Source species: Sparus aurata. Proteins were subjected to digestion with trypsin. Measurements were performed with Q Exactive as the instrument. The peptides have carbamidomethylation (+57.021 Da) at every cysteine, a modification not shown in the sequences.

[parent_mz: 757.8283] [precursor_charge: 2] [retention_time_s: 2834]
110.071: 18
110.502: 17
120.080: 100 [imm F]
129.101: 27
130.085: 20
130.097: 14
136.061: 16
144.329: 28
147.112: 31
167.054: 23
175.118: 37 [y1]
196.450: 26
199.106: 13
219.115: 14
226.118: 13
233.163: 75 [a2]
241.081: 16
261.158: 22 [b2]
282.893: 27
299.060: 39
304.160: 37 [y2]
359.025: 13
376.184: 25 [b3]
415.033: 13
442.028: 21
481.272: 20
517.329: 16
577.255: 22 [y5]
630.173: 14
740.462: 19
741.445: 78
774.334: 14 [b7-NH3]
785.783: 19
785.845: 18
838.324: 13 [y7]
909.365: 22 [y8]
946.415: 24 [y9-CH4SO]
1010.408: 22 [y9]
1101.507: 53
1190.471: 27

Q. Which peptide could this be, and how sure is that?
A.
#1 FLDETANM(+15.99)SADER (99%)

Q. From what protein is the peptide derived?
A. Ubiquitin carboxyl-terminal hydrolase (UCHL1, A0A671YXK2), residues 114 to 126.